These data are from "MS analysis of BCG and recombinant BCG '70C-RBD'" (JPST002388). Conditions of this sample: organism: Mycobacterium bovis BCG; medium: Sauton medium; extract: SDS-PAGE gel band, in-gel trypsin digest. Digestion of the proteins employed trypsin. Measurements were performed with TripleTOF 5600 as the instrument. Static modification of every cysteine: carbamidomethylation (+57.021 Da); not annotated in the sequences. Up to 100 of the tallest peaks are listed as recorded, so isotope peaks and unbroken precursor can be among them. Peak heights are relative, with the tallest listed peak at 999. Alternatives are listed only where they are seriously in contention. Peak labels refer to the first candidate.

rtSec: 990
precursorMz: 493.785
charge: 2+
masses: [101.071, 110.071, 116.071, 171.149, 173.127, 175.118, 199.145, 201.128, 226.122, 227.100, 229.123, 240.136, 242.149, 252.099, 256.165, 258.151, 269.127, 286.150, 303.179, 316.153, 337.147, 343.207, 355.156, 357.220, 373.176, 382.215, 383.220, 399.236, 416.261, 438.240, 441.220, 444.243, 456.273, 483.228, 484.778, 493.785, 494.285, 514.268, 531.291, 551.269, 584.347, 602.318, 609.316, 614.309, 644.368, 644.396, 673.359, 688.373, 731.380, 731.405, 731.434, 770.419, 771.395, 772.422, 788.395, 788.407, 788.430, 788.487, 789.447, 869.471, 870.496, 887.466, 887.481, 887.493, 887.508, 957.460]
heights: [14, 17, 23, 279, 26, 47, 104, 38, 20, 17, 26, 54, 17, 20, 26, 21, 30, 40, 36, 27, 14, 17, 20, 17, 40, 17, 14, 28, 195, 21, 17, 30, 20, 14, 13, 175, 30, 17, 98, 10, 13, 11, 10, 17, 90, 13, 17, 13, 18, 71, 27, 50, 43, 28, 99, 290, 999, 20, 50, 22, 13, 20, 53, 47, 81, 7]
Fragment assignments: 175.118 is y1+ | 303.179 is y2+ | 416.261 is y3+ | 531.291 is y4+ | 644.368 is y5+ | 731.405 is y6+ | 788.430 is y7+ | 887.493 is y8+ | 444.243 is y8++ | 199.145 is b2+ | 256.165 is b3+ | 456.273 is b5+ | 286.150 is y2-NH3+ | 399.236 is y3-NH3+ | 514.268 is y4-NH3+ | 770.419 is y7-H2O+ | 771.395 is y7-NH3+ | 869.471 is y8-H2O+ | 171.149 is a2+ | 484.778 is parent-H2O++ | 493.785 is parent++ | 242.149 is LQ internal | 316.153 is SLD internal | 101.071 is imm. Q | 494.285 is parent++ isotope
Possible peptides:
1) VVGSLDLQR - firm, 99%
Elemental formula: C42H75N13O14
Theoretical neutral mass: 985.5556 Da
Backbone bonds with an ion: 8 of 8
Order not fixed by the main ion series: none